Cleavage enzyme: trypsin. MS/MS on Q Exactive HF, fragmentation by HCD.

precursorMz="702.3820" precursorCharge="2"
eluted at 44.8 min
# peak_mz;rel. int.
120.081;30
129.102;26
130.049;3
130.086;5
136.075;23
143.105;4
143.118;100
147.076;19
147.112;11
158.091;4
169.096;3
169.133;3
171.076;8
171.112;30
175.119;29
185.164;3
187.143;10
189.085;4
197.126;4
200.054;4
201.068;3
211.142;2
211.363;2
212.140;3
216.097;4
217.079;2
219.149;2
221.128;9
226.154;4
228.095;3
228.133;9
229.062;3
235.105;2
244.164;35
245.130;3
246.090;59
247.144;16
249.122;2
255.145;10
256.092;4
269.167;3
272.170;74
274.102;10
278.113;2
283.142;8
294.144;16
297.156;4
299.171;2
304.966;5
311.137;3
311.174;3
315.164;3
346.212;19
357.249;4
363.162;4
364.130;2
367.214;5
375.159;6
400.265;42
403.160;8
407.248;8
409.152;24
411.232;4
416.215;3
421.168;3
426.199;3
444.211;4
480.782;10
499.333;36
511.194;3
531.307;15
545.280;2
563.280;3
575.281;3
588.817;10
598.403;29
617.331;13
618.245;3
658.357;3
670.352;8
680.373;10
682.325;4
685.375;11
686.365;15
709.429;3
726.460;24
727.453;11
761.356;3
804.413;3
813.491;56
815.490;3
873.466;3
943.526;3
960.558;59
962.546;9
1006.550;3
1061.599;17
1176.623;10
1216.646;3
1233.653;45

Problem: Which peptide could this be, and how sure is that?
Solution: GIGN(+0.98)TFSQVVKPR, probability 0.99

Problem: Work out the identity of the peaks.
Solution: 143.12 -> a2 | 272.17 -> y2 | 960.56 -> y8 | 813.49 -> y7 | 1233.65 -> y11 | 400.27 -> y3 | 499.33 -> y4 | 171.11 -> b2 | 120.08 -> imm F | 598.40 -> y5 | 175.12 -> y1 | 726.46 -> y6 | 1061.60 -> y9 | 531.31 -> y9^2 | 617.33 -> y11^2 | 480.78 -> y8^2 | 1176.62 -> y10 | 274.10 -> internal GN(+0.98)T | 588.82 -> y10^2 | 255.15 -> y2-NH3 | 221.13 -> internal TF-CO | 228.13 -> b3 | 407.25 -> y7^2 | 158.09 -> y1-NH3 | 226.15 -> internal KP | 216.10 -> internal SQ | 363.16 -> internal FSQ | 256.09 -> internal GN(+0.98)T-H2O | 297.16 -> internal SQV-H2O | 189.09 -> internal N(+0.98)T-CO | 444.21 -> b5 | 315.16 -> internal SQV | 709.43 -> y6-NH3 | 943.53 -> y8-NH3 | 421.17 -> internal GN(+0.98)TF | 426.20 -> b5-H2O | 416.22 -> a5 | 249.12 -> internal TF | 217.08 -> internal N(+0.98)T | 235.11 -> internal FS

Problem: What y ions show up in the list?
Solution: y1, y2, y3, y4, y5, y6, y7, y8, y9, y10 and y11.

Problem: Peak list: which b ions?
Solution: b2, b3 and b5.

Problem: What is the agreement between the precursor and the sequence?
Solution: The calculated m/z is 702.3857, so the error is -5.3 ppm.